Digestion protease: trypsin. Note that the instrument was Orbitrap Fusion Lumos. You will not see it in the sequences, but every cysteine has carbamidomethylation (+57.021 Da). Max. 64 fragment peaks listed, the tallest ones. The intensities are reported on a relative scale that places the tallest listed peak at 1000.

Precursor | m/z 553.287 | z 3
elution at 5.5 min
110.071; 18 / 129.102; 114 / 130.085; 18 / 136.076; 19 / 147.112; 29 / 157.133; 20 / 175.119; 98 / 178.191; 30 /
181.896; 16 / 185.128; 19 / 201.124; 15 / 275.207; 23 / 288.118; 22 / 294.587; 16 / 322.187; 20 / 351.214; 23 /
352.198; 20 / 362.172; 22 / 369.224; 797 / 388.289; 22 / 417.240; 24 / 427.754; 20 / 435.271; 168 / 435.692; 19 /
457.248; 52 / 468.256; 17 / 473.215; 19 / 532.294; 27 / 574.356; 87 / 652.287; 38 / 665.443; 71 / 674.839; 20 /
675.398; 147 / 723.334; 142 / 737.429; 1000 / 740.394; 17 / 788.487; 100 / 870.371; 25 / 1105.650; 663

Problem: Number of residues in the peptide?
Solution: It contains 15 residues.

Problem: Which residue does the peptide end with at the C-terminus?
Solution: Lysine (K)

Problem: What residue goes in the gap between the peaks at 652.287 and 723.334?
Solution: The gap equals 71.047 and corresponds to alanine (A), which has a residue mass of 71.037.

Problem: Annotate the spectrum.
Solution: {"147.112": "y1", "275.207": "y2", "388.289": "y3", "574.356": "y5", "675.398": "y6", "788.487": "y7", "532.294": "y10++", "652.287": "b6", "723.334": "b7", "362.172": "b7++", "870.371": "b8", "435.692": "b8++", "129.102": "y1-H2O", "130.085": "y1-NH3", "136.076": "immonium Y"}

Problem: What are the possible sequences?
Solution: KDYTSGAM[+15.9949]LTGELKK (confidence 99%)